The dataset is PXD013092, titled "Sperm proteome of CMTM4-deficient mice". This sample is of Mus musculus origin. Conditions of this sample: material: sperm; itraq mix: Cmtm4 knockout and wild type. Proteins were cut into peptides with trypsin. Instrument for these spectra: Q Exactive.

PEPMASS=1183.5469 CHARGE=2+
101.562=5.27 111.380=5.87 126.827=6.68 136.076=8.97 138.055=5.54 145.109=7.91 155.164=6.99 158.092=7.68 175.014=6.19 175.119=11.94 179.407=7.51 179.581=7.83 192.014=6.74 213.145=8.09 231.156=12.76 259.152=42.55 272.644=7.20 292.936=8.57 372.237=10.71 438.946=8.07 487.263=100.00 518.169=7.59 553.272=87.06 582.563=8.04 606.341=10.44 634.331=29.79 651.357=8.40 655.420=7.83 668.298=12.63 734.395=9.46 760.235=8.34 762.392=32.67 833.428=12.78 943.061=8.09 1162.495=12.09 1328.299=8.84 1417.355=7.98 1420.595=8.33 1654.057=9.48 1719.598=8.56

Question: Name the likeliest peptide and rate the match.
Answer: (itraq4)-NLDFQALEETTEYDGGYTR
Conf.: 0.99

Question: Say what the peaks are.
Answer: 487.263: b3 | 553.272: y5 | 259.152: b1 | 762.392: b5 | 634.331: b4 | 833.428: b6 | 231.156: a1 | 668.298: y6 | 1162.495: y10 | 175.119: y1 | 372.237: b2 | 606.341: a4 | 734.395: a5 | 136.076: imm Y | 1420.595: y12 | 145.109: tag ion | 158.092: y1-NH3

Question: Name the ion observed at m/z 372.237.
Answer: Assignment for m/z 372.237: b2, i.e. the first 2 residues (NL), charge 1+.

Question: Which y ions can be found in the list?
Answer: y1, y5, y6, y10 and y12.

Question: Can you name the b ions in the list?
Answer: b1, b2, b3, b4, b5 and b6.